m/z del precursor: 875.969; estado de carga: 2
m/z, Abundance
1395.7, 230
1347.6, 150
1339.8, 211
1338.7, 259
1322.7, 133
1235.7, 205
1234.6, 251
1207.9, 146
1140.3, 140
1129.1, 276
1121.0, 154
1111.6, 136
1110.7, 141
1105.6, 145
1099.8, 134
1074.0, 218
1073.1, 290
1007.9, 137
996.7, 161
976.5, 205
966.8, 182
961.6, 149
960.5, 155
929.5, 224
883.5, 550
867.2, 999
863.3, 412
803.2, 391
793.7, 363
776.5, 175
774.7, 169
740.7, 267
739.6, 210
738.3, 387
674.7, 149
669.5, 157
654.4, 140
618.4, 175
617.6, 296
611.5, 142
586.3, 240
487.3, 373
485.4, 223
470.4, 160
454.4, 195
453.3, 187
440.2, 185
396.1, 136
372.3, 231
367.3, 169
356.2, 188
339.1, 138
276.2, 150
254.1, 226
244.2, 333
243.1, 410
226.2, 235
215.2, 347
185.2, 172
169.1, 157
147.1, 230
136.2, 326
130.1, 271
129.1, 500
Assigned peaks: y1-18 = 129.1 | y1 = 147.1 | y2 = 276.2 | b3-18 = 367.3 | a4 = 470.4 | b5 = 611.5 | b12^2 = 738.3 | b13^2 = 803.2 | b7 = 863.3 | prec-18^2 = 867.2 | b8 = 976.5 | b9 = 1105.6 | y9 = 1140.3 | b10 = 1234.6 | b10+i = 1235.7 | b11 = 1347.6
Match: IRDILHDLEEIQEK (0.98)
Elemental formula: C76H127N21O26; Share of listed intensity explained: 31%; Bond coverage: 8 of 13; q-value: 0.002; Taxon: Homo sapiens; Precursor neutral mass: 1749.923 Da; Stretches of unproven order: I1-L5, H6-D7

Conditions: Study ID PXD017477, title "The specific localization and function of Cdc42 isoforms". The sample under study is from Homo sapiens. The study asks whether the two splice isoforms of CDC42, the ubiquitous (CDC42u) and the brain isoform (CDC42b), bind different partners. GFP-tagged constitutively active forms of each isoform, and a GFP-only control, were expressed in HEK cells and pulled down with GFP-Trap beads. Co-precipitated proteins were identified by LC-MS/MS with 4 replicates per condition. Recorded for this sample: strain: HEK; material: cell lysate; extract: GFP-Trap immunoprecipitation, on-bead trypsin/LysC digest; time: 2 days after transfection. Proteins were cut into peptides with trypsin. Measured on Orbitrap Fusion (HCD). Fragment tolerance: 0.5 m/z.